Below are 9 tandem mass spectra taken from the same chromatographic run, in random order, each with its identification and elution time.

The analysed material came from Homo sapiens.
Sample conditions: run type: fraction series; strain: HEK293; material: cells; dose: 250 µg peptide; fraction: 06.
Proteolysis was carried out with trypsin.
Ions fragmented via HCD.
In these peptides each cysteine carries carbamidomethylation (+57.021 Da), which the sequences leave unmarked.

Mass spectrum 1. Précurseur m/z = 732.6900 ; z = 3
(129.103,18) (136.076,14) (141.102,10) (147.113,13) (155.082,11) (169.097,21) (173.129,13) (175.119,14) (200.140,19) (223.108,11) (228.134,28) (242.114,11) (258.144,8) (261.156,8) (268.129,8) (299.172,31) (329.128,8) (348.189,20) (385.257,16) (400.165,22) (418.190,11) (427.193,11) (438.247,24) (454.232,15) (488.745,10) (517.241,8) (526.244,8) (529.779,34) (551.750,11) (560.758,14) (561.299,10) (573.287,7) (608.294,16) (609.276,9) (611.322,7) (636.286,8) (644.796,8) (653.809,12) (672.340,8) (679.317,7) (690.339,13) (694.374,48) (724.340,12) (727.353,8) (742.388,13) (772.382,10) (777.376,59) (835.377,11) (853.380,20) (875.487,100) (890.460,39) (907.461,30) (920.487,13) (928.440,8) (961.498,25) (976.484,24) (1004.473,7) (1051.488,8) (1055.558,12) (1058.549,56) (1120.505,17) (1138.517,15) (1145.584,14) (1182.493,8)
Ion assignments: y1 = 147.113, y3 = 261.156, y4 = 348.189, y6 = 561.299, y7 = 690.339, y8 = 777.376, y9 = 890.460, y10 = 961.498, y11 = 1058.549, y11^2+ = 529.779, y12 = 1145.584, y12^2+ = 573.287, y14^2+ = 672.340, y20^2+ = 928.440, b2 = 155.082, b3 = 242.114, b8 = 679.317, b10 = 853.380, b10^2+ = 427.193, b12 = 1051.488, b12^2+ = 526.244, b13 = 1138.517, b15^2+ = 653.809, y1-H2O = 129.103, b10-H2O = 835.377, b10-H2O^2+ = 418.190, b12-H2O^2+ = 517.241, b13-H2O = 1120.505, b13-H2O^2+ = 560.758, b14-H2O^2+ = 609.276, b15-H2O^2+ = 644.796, PA-CO internal = 141.102, PA internal = 169.097, PTSPA internal = 454.232
Interpretation: PGSVGSGHSSPTSPALSENVSGGK
Match confidence: confident
Recorded at 46.5 min

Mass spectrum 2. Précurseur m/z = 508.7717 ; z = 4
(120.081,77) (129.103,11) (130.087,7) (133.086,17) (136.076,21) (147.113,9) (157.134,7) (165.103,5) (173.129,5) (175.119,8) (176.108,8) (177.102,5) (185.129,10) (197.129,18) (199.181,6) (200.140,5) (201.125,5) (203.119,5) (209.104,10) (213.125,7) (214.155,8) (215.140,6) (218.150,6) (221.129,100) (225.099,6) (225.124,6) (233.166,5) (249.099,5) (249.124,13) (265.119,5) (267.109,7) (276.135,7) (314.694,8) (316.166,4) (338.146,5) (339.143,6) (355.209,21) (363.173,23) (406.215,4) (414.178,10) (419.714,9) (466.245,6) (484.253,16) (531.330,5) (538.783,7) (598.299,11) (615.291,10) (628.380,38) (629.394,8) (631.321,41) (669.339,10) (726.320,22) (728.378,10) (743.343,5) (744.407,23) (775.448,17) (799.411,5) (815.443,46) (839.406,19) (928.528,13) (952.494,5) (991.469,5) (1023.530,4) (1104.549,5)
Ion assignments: y1 = 147.113, y2 = 218.150, y3 = 355.209, y4 = 484.253, y5 = 631.321, y5^2+ = 316.166, y6 = 744.407, y7 = 815.443, y8 = 928.528, b2 = 249.124, b8 = 991.469, b9 = 1104.549, y1-H2O = 129.103, y1-NH3 = 130.087, y2-H2O = 200.140, y2-NH3 = 201.125, y4-H2O = 466.245, a2 = 221.129, IA-CO internal = 157.134, IA internal = 185.129, HA internal = 209.104, SH internal = 225.099, EH-H2O internal = 249.099, EH internal = 267.109, FQ internal = 276.135, EHA internal = 338.146, SHN internal = 339.143, FEH internal = 414.178, F immonium = 120.081, Y immonium = 136.076
Interpretation: TFQLYSHNLIALFEHAK
Match confidence: confident
Recorded at 144.0 min

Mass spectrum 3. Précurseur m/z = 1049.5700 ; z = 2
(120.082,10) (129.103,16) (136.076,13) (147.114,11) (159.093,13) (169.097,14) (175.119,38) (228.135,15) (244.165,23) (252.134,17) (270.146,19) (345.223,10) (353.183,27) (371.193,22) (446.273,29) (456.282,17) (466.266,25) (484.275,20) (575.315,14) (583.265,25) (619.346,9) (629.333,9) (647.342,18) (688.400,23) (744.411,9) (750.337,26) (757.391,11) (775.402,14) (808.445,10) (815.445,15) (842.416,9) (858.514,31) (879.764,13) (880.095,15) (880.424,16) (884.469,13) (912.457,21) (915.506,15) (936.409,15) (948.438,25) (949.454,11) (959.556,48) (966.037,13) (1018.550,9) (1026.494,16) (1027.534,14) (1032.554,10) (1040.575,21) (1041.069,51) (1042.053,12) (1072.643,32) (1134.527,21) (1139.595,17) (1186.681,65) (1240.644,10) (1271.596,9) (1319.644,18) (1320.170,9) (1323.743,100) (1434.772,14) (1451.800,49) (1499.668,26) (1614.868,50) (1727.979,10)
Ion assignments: y1 = 175.119, y3 = 345.223, y4 = 446.273, y5 = 575.315, y6 = 688.400, y8 = 858.514, y9 = 959.556, y10 = 1072.643, y11 = 1186.681, y12 = 1323.743, y13 = 1451.800, y14 = 1614.868, b2 = 169.097, b3 = 270.146, b4 = 371.193, b5 = 484.275, b6 = 647.342, b7 = 775.402, b8 = 912.457, b9 = 1026.494, b10 = 1139.595, b11 = 1240.644, y13-NH3 = 1434.772, b3-H2O = 252.134, b4-H2O = 353.183, b5-H2O = 466.266, b6-H2O = 629.333, b7-H2O = 757.391, a5 = 456.282, a6 = 619.346, a8 = 884.469, precursor-H2O^2+ = 1040.575, precursor-NH3^2+ = 1041.069, NL internal = 228.135, Y immonium = 136.076
Interpretation: PATTLYQHNLTGILETAVR
Match confidence: confident
Recorded at 127.2 min

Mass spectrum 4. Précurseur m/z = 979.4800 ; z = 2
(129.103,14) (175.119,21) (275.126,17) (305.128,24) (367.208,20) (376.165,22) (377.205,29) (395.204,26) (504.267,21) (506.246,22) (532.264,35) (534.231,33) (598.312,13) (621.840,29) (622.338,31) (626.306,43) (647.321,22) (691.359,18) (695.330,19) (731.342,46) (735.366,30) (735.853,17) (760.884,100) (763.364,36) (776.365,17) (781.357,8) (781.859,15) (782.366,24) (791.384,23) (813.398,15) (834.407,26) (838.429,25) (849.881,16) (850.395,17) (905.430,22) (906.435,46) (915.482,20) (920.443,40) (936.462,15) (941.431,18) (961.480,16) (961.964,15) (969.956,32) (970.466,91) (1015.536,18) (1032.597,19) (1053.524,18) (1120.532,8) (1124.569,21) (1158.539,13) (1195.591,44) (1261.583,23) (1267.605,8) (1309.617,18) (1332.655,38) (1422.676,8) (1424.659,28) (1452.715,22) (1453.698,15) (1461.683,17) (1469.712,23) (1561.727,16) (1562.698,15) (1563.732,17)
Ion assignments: y3 = 377.205, y4 = 506.246, y6 = 691.359, y7 = 838.429, y9 = 1053.524, y10 = 1124.569, y11 = 1195.591, y11^2+ = 598.312, y12 = 1332.655, y13 = 1469.712, y13^2+ = 735.366, y15^2+ = 813.398, b6 = 626.306, b7 = 763.364, b8 = 834.407, b9 = 905.430, b11 = 1120.532, b12 = 1267.605, b14 = 1452.715, b15^2+ = 791.384, b17^2+ = 906.435, y1-H2O = 129.103, b15-H2O = 1563.732, b15-H2O^2+ = 782.366, precursor-H2O^2+ = 970.466, HH internal = 275.126
Interpretation: FGQGVHHAASQFGKETEK
Match confidence: confident
Recorded at 38.3 min

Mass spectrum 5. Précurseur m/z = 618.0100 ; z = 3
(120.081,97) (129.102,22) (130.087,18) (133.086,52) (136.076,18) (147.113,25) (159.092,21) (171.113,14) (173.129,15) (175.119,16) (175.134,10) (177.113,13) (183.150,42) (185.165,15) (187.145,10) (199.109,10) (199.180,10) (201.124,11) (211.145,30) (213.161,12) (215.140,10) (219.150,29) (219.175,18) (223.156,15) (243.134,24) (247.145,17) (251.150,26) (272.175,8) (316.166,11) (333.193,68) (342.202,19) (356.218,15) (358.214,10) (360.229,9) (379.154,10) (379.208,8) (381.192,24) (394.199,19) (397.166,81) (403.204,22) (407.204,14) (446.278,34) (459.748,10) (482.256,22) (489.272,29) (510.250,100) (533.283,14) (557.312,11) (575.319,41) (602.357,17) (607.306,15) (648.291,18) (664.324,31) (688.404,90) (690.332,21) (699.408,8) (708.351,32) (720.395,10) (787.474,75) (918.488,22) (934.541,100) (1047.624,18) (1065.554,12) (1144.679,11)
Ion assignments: y1 = 147.113, y2 = 333.193, y3 = 446.278, y4 = 575.319, y5 = 688.404, y6 = 787.474, y7 = 934.541, y8 = 1047.624, y9 = 1144.679, b3 = 397.166, b4 = 510.250, b5 = 607.306, b6 = 708.351, b7^2+ = 403.204, b8 = 918.488, b8^2+ = 459.748, b9 = 1065.554, b9^2+ = 533.283, y1-H2O = 129.102, y1-NH3 = 130.087, y2-NH3 = 316.166, y4-H2O = 557.312, b3-H2O = 379.154, b7-H2O^2+ = 394.199, a4 = 482.256, PT-CO internal = 171.113, IP-CO internal = 183.150, VL-CO internal = 185.165, PT internal = 199.109, IP internal = 211.145, VL internal = 213.161, LE-CO internal = 215.140, FV-CO internal = 219.150, HI-CO internal = 223.156, LE internal = 243.134, FV internal = 247.145, HI internal = 251.150, VLE internal = 342.202, LEI internal = 356.218, PLF internal = 358.214, LFV internal = 360.229, QHI internal = 379.208, FVLE internal = 489.272, PLFVLE internal = 699.408, F immonium = 120.081, W immonium = 159.092
Interpretation: MQHIPTPLFVLEIWK
Match confidence: confident
Recorded at 179.3 min

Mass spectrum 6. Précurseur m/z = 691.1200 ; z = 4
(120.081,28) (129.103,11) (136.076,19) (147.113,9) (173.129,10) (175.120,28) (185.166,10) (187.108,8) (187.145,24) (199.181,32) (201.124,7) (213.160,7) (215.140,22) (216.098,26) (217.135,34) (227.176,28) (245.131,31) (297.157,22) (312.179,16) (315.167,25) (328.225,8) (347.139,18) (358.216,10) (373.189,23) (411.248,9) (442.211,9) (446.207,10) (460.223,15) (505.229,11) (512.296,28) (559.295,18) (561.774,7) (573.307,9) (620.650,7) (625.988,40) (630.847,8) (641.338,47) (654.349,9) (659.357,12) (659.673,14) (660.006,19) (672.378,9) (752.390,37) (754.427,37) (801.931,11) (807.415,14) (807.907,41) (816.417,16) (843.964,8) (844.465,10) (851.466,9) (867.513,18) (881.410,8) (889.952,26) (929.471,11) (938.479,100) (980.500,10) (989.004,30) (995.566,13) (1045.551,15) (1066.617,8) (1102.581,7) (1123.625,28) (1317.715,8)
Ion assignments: y1 = 175.120, y2 = 312.179, y3 = 411.248, y4 = 512.296, y5 = 641.338, y6 = 754.427, y7 = 867.513, y8 = 995.566, y10 = 1123.625, y11^2+ = 630.847, y12 = 1317.715, y12^2+ = 659.357, y14^2+ = 752.390, y15^2+ = 816.417, y16^2+ = 889.952, y17^2+ = 938.479, y17^3+ = 625.988, y18^2+ = 989.004, y18^3+ = 659.673, y19^2+ = 1045.551, b2 = 187.108, b3 = 315.167, b4 = 446.207, b5 = 559.295, b6 = 672.378, y15-H2O^2+ = 807.415, y15-NH3^2+ = 807.907, y17-H2O^2+ = 929.471, y18-NH3^2+ = 980.500, b3-H2O = 297.157, TV-CO internal = 173.129, LT-CO internal = 187.145, LI-CO internal = 199.181, TV internal = 201.124, LT internal = 215.140, SQ internal = 216.098, LI internal = 227.176, ML internal = 245.131, ILT internal = 328.225, SQM internal = 347.139, MLI internal = 358.216, QML internal = 373.189, SQML internal = 460.223, F immonium = 120.081, y18^3+ iso1 = 660.006
Interpretation: VSQMLILTPFQGQ[Deamidated]GHGAQLLETVHR
Match confidence: probable
Recorded at 139.0 min

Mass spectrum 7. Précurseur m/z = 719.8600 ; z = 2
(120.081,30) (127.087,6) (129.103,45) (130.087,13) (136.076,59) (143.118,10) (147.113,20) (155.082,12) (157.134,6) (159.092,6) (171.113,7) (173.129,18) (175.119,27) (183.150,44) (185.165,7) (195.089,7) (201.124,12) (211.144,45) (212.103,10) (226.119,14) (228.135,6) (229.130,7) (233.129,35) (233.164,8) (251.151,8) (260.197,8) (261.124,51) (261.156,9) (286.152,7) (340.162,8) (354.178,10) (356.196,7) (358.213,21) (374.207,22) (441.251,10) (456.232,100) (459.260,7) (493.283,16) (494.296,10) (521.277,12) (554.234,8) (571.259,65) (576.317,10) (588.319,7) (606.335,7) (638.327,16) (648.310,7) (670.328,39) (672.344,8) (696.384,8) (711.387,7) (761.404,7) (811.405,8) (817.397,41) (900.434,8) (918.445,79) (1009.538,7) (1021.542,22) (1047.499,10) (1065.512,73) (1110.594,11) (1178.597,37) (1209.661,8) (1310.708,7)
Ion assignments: y1 = 175.119, y4 = 456.232, y5 = 571.259, y6 = 670.328, y7 = 817.397, y8 = 918.445, y9 = 1065.512, y10 = 1178.597, y11^2+ = 638.327, b2 = 261.124, b3 = 374.207, b4 = 521.277, y5-NH3 = 554.234, y8-H2O = 900.434, y9-H2O = 1047.499, b3-H2O = 356.196, a2 = 233.129, a4 = 493.283, PL-CO internal = 183.150, GH internal = 195.089, PL internal = 211.144, PLF internal = 358.213, PLFT internal = 459.260, F immonium = 120.081, Y immonium = 136.076
Interpretation: YPLFTFVN[Deamidated]GHSR
Match confidence: confident
Recorded at 108.9 min

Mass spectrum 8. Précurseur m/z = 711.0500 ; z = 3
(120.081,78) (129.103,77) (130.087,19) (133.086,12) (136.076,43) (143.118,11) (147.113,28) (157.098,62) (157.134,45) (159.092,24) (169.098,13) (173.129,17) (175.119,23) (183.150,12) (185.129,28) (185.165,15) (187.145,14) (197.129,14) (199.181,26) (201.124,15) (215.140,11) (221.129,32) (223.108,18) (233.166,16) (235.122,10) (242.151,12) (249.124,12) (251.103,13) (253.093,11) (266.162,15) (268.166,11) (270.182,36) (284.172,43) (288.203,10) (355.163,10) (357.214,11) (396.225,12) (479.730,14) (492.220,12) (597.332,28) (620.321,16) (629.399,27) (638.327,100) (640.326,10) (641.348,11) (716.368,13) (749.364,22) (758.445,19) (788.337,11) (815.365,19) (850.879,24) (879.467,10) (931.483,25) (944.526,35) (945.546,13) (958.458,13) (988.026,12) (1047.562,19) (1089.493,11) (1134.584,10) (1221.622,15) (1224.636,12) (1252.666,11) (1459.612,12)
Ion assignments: y1 = 147.113, y2 = 284.172, y6 = 638.327, y8 = 879.467, y10 = 1047.562, y11 = 1134.584, y12 = 1221.622, y18^2+ = 931.483, y19^2+ = 988.026, b1 = 157.098, b2 = 270.182, b3 = 357.214, b12 = 1252.666, y1-NH3 = 130.087, y2-H2O = 266.162, y6-H2O = 620.321, y7-NH3 = 749.364, b4-H2O = 396.225, a1 = 129.103, AL-CO internal = 157.134, PA internal = 169.098, LS-CO internal = 173.129, AL internal = 185.129, LS internal = 201.124, LQ internal = 242.151, DH internal = 253.093, PAAD internal = 355.163, PAADH internal = 492.220, F immonium = 120.081
Interpretation: [Carbamyl]-LLSGVLFHSSPALQPAADHK
Match confidence: confident
Recorded at 156.7 min

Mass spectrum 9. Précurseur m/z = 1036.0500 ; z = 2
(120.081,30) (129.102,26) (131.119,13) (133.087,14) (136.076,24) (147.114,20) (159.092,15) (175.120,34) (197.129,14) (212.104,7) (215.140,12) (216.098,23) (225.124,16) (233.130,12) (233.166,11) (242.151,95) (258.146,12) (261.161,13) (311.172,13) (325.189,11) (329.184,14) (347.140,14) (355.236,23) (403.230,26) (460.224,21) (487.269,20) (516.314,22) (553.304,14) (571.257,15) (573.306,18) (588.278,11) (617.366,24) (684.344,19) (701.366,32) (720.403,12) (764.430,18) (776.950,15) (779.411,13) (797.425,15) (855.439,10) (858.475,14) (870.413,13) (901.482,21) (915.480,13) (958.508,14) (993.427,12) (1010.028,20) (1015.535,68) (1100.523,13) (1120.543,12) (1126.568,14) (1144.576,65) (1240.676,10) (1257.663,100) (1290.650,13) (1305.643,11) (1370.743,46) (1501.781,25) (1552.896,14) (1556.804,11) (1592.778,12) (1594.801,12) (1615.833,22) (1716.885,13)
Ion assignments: y1 = 147.114, y4 = 403.230, y5 = 516.314, y6 = 617.366, y7 = 764.430, y8 = 901.482, y9 = 958.508, y10 = 1015.535, y11 = 1144.576, y12 = 1257.663, y13 = 1370.743, y14 = 1501.781, y15 = 1615.833, y16 = 1716.885, y17^2+ = 915.480, b2 = 242.151, b3 = 355.236, b6 = 701.366, y1-H2O = 129.102, y2-NH3 = 258.146, y3-NH3 = 329.184, y11-H2O = 1126.568, b2-NH3 = 225.124, b5-NH3 = 553.304, b6-NH3 = 684.344, b7-NH3 = 797.425, b12-NH3 = 1290.650, LT-H2O internal = 197.129, LT internal = 215.140, TN internal = 216.098, TNM internal = 347.140, LTNM internal = 460.224, F immonium = 120.081
Interpretation: LQLTNMIIEGGHFTLGAQK
Match confidence: confident
Recorded at 141.6 min